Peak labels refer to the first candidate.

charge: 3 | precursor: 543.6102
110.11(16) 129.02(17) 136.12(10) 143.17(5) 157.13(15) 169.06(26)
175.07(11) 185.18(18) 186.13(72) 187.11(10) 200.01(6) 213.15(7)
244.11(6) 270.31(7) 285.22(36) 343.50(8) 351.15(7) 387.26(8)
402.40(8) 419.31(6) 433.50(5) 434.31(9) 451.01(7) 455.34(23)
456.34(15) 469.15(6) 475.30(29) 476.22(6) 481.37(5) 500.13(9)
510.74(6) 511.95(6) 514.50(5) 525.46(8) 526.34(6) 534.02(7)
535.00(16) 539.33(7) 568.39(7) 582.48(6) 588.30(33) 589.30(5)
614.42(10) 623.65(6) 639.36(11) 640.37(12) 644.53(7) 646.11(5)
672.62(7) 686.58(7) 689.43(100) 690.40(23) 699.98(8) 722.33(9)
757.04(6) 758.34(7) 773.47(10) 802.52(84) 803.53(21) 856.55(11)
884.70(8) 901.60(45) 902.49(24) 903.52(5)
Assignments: 175.07 = y1 +R, 402.40 = y3 +QV, 539.33 = y4 +H, 270.31 = y4²⁺, 686.58 = y5 +F, 773.47 = y6 +S, 387.26 = y6²⁺, 186.13 = b3²⁺ +VDR, 856.55 = b7, 157.13 = y1-H2O, 481.37 = b4-H2O, 614.42 = b5 or b10²⁺, 110.11 = imm. H
Proposed sequence: VDRQDLESFHQVR
Reliability: confident
PTMs: none
Intensity explained: 20%
Order not shown by the fragments: V1-R3, Q4-E7, Q11-V12

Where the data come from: Taxon: Toxoplasma gondii. The sample was digested using trypsin. Mass spectrometer: Orbitrap Eclipse. MS2 resolution: low (0.5 m/z tolerance).